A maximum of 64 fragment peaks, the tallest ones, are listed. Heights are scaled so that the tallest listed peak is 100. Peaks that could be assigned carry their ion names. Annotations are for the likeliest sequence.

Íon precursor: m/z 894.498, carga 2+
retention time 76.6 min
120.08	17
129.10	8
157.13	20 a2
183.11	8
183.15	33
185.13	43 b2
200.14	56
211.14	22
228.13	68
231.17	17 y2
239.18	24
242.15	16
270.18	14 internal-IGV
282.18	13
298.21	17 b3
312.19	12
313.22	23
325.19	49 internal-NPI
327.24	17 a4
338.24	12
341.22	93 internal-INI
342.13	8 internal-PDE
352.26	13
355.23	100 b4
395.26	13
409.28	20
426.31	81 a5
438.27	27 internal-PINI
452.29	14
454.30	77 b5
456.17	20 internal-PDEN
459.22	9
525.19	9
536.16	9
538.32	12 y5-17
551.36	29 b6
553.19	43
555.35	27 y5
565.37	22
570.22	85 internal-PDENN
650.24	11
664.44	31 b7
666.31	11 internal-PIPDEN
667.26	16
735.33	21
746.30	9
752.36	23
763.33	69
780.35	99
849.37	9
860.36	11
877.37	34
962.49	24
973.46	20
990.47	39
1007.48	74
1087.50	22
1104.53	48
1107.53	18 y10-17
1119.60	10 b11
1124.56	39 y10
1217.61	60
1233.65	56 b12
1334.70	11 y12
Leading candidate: ALIGVPIPDENNPINIV 99%
Modified residues: none; Chemical formula: C81H134N20O25; Calculated monoisotopic mass: 1786.9829 Da; Share of listed intensity explained: 46%; Bonds covered: 9 of 16; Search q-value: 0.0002; Residues whose order the peaks leave open: A1-L2, P8-N11, P13-N15, I16-V17

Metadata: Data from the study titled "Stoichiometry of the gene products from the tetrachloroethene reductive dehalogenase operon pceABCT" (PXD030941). Protease: trypsin. The measurements were made on Orbitrap Exploris 480.